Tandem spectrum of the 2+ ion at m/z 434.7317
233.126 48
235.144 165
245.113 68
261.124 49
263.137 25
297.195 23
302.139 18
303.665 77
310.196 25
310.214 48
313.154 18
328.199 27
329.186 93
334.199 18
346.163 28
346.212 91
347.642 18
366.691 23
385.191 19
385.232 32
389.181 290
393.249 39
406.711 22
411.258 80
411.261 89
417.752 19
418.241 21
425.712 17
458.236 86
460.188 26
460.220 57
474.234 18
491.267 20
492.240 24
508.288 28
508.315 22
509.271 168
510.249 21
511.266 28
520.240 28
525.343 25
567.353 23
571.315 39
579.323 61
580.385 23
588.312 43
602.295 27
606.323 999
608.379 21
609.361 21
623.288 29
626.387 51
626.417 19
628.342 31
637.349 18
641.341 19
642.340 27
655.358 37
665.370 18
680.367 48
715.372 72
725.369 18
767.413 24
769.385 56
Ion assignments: y3-NH3 at 328.199, y4-NH3 at 491.267, y4 at 508.288, y5 at 579.323, y6 at 680.367, y7 at 767.413
Likeliest peptide: TSTAYLGR (90%)
Elemental formula: C37H61N11O13; Theoretical neutral mass: 867.4450 Da; Share of listed intensity explained: 6%; Backbone bonds with an ion: 4 of 7; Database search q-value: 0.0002

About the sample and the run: Source organism: Phocaeicola dorei CL02T00C15. Experimental condition: strain: CL02T00C15; medium: SAB+ broth. Digest: trypsin. Acquisition instrument: timsTOF Pro.